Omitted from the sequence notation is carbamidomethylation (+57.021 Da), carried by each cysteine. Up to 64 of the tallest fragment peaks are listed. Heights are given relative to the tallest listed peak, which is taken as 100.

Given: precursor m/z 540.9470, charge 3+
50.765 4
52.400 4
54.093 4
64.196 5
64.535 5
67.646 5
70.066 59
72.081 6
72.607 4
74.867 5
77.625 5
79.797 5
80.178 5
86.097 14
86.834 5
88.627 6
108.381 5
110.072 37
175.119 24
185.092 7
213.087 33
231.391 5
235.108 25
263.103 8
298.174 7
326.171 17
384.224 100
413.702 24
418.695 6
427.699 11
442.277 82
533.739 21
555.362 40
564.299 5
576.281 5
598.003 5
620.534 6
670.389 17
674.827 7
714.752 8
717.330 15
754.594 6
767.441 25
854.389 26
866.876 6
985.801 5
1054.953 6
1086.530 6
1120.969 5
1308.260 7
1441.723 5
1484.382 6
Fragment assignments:
y1 +R 175.119
y4 +PAV 442.277
y5 +L 555.362
y6 +D 670.389
y7 +P 767.441
y7++ 384.224
b2 +DF 263.103
b6 717.330
b7 +H 854.389
b7++ 427.699
b9++ +PD 533.739
b7-H2O++ 418.695
a2 235.108
int(PS) 185.092
int(PD) 213.087
int(PDL) 326.171
Imm-P 70.066
Imm-V 72.081
Imm-L/I 86.097
Imm-H 110.072
Interpretation: DFNRPSHPDLPAVR
Assignment confidence: 99%
Mods: none; Precursor error: +1.4 ppm; Observed mass: 1619.819 Da

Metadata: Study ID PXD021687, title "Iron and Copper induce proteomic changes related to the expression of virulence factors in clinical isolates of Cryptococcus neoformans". Material from Cryptococcus neoformans VNI was analysed. Conditions of this sample: strain: clinical isolate 2807 (VNI); material: cytoplasmic protein extract of yeast cells; medium: minimal medium. Protein digestion was performed with trypsin. Tandem mass spectra were obtained on Q Exactive HF.